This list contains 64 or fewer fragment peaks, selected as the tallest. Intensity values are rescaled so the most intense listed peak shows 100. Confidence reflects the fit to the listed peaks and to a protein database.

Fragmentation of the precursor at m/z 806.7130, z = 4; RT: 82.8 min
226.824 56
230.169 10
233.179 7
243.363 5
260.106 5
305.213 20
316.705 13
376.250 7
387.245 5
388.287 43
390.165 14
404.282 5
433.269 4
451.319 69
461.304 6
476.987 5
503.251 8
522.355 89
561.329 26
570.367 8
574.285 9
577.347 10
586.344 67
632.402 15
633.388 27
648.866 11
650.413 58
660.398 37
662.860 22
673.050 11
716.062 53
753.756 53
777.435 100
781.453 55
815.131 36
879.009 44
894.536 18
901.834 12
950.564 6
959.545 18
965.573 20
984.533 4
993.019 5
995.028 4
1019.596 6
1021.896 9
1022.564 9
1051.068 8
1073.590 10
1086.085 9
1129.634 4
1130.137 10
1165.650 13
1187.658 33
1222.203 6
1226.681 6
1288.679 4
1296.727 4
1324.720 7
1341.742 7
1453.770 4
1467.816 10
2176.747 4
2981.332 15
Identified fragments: int(MQ) at 260.106, tag ion at 305.213, b1 at 376.250, int(PYE) at 390.165, b2 at 433.269, y1 at 451.319, int(PYEI) at 503.251, y2 at 522.355, b3 at 561.329, int(HK(tmtpro)) at 570.367, int(PYEIA) at 574.285, b11^3 at 586.344, y3-H2O at 632.402, y3-NH3 at 633.388, y3 at 650.413, b4 at 660.398, b10^2 at 662.860, b13^3 at 673.050, b14^3 at 716.062, b15^3 at 753.756, b16^3 at 777.435, y4 at 781.453, b17^3 at 815.131, b11^2 at 879.009, y5 at 894.536, y11^2 at 950.564, b7 at 959.545, y6 at 965.573, b14^2 at 1073.590, b15^2 at 1130.137, b16^2 at 1165.650, b9 at 1187.658, a10 at 1296.727, b10 at 1324.720, y10 at 1467.816
Proposed peptide: (tmtpro)-AGQVLGELDHK(tmtpro)PYEIALMQAK(tmtpro) [0.99]
Modifications: a TMTpro tag on the N-terminus, a TMTpro tag on K11 and a TMTpro tag on K21; Monoisotopic mass: 3222.8256 Da; Error: -0.9 ppm; Precursor neutral mass: 3222.823 Da

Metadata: Proteolysis was carried out with trypsin. MS used: Orbitrap Fusion Lumos.